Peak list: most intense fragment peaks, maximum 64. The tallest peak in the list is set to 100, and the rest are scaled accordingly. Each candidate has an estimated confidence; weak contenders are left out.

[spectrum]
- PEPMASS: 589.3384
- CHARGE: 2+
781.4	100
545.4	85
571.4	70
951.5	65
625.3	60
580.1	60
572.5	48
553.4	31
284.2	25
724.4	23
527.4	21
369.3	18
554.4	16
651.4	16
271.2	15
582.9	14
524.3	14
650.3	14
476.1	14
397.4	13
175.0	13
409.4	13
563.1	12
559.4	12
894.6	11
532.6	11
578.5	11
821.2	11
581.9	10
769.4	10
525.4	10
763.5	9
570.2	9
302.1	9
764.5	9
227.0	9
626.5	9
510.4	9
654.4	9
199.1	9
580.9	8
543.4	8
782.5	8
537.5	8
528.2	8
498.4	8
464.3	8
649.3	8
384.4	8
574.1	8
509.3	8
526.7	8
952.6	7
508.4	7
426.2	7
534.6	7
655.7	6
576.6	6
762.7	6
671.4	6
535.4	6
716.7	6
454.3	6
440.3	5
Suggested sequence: LLP[Oxidation]GDIHQIR, 95%
Mass error: +0.6 ppm
Matched intensity: 38%
Protein's organism: Homo sapiens
Peak identities: {"y1": 175.0, "a2": 199.1, "b2": 227.0, "y2-NH3": 271.2, "a4": 369.3, "b4": 397.4, "y4": 553.4, "precursor-H2O^2": 580.1, "b6": 625.3, "b6 iso1": 626.5, "y6": 781.4, "y6 iso1": 782.5, "y8": 951.5, "y8 iso1": 952.6}

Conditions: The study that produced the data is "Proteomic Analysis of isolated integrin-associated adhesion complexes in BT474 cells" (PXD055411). The material is from Homo sapiens. Conditions of this sample: strain: BT474; material: isolated integrin-associated adhesion complexes. Instrument used: LTQ FT. Low-resolution MS/MS; allow 0.5 m/z on fragment masses.